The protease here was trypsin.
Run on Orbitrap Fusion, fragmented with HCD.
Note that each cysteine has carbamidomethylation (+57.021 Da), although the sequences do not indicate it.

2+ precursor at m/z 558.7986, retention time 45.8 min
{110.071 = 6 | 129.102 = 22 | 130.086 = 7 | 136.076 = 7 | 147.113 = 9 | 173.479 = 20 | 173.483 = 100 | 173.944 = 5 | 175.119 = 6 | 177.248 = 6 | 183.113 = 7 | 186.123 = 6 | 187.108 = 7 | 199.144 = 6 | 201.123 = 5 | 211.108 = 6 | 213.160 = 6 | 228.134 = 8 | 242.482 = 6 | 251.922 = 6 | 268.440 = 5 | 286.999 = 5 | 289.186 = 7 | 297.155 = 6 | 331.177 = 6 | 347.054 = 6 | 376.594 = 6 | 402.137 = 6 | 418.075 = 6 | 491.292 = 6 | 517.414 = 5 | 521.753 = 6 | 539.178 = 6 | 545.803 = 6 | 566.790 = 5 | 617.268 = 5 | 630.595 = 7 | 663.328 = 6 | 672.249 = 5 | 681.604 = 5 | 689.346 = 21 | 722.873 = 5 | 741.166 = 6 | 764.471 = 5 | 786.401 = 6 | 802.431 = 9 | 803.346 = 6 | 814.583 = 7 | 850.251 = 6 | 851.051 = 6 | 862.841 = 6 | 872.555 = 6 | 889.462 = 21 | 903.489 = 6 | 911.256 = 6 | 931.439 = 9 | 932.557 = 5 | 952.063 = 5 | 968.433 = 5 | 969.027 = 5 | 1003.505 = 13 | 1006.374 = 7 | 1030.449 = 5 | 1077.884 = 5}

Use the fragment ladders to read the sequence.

The precursor ion (m/z 558.7986, charge 2+) has a neutral mass of 1115.583 Da.

Reading from the C-terminal end, the y series starts at water plus a proton (19.018):
y1 147.113: +128.095 = K
y3 289.186: +142.073 = maybe A + A
y 689.346: +400.160 = residues left unassigned
y 802.431: +113.085 = L/I
y 889.462: +87.031 = S
y 1003.505: +114.043 = N
The last y ion falls 113.08 short of MH+, which corresponds to L/I

Reading, N- to C-terminus: LNSL{400.160}{142.073}K (unresolved stretches are given as masses). L stands for leucine or isoleucine, which have the same mass.

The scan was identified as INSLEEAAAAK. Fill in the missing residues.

400.160: EEAA, 400.159 by calculation
142.073: AA, 142.074 by calculation
Whole peptide: calculated 1115.582 Da, measured 1115.583.

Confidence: high
Annotated peaks:
129.102: y1-H2O
889.462: y9
689.346: y7
1003.505: y10
802.431: y8
147.113: y1
228.134: b2
289.186: y3
130.086: y1-NH3
297.155: b3-H2O
211.108: b2-NH3
201.123: y2-NH3